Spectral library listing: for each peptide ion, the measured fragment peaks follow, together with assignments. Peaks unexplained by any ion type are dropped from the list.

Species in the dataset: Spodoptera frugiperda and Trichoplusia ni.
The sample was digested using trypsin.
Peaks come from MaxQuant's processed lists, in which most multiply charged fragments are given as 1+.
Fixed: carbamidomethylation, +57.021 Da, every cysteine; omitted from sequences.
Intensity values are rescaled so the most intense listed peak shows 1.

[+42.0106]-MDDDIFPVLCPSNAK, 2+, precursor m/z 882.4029
120.081, 0.21 (imm(F))
129.102, 0.14 (y1-H2O)
130.086, 0.08 (y1-NH3)
146.063, 0.13 (a1)
147.113, 0.21 (y1)
174.058, 0.26 (b1)
201.123, 0.08 (y2-NH3)
218.150, 0.09 (y2)
289.085, 0.18 (b2)
310.213, 0.06 (int. PVL)
346.088, 1.00 (int. DDD)
404.112, 0.06 (b3)
499.252, 0.05 (y5-NH3)
516.278, 0.47 (y5)
519.140, 0.33 (b4)
676.311, 0.19 (y6)
789.399, 0.09 (y7)
985.512, 0.40 (y9)
1132.592, 0.11 (y10)
Chance of being right: 0.99